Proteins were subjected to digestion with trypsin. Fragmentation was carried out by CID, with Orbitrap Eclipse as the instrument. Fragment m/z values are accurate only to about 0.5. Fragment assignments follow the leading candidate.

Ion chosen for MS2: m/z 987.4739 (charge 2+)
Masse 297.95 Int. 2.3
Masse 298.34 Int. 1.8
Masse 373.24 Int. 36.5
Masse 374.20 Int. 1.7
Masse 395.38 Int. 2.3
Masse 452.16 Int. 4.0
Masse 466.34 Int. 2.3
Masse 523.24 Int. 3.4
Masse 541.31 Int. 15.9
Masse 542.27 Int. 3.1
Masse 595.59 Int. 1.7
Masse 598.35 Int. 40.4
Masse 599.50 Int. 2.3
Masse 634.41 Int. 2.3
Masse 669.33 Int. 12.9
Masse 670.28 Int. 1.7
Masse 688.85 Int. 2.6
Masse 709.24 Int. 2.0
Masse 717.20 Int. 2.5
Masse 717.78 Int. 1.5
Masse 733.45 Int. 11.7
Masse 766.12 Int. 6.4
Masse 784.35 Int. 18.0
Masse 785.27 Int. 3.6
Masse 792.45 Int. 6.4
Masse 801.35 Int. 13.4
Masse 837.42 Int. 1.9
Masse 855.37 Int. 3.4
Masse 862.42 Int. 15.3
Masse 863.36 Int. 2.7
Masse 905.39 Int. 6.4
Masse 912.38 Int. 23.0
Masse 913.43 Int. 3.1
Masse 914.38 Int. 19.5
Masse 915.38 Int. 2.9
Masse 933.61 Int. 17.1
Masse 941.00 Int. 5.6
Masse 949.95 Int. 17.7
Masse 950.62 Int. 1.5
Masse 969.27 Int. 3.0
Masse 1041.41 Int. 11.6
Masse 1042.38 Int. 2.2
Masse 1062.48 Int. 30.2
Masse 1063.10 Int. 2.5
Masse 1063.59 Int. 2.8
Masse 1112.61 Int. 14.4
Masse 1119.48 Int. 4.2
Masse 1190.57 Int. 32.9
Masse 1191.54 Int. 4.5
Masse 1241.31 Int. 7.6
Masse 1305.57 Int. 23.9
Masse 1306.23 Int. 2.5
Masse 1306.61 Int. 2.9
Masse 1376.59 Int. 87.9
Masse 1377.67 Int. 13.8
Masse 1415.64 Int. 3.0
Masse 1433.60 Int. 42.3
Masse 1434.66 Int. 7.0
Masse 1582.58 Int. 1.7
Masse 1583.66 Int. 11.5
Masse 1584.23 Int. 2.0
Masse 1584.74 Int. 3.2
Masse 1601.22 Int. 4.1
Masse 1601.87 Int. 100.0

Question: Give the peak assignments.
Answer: 373.24 (y4), 541.31 (y6), 598.35 (y7), 669.33 (y8), 784.35 (y9), 855.37 (y10), 912.38 (y11), 1041.41 (y12), 1112.61 (y13), 634.41 (b3), 733.45 (b4), 862.42 (b5), 933.61 (b6), 1062.48 (b7), 1119.48 (b8), 1190.57 (b9), 1305.57 (b10), 1376.59 (b11), 1433.60 (b12), 1601.87 (b14), 523.24 (y6-H2O), 837.42 (y10-H2O), 1415.64 (b12-H2O), 1583.66 (b14-H2O), 905.39 (a6), 374.20 (y4 M+1), 542.27 (y6 M+1), 599.50 (y7 M+1), 670.28 (y8 M+1), 785.27 (y9 M+1), 863.36 (b5 M+1), 913.43 (y11 M+1), 1042.38 (y12 M+1), 1191.54 (b9 M+1), 1377.67 (b11 M+1), 1434.66 (b12 M+1)

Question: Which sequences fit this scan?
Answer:
  (tmtpro)-SNQVEAEGADAGPAPEAG (prob. 99%)

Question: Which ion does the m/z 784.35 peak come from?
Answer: The peak at m/z 784.35 belongs to y9, i.e. the last 9 residues (DAGPAPEAG), charge 1+.

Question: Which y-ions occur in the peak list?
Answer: y4, y6, y7, y8, y9, y10, y11, y12 and y13.

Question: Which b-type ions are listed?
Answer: b3, b4, b5, b6, b7, b8, b9, b10, b11, b12 and b14.

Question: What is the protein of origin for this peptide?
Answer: Peripherin-2 (Prph2, P15499), residues 329 to 346.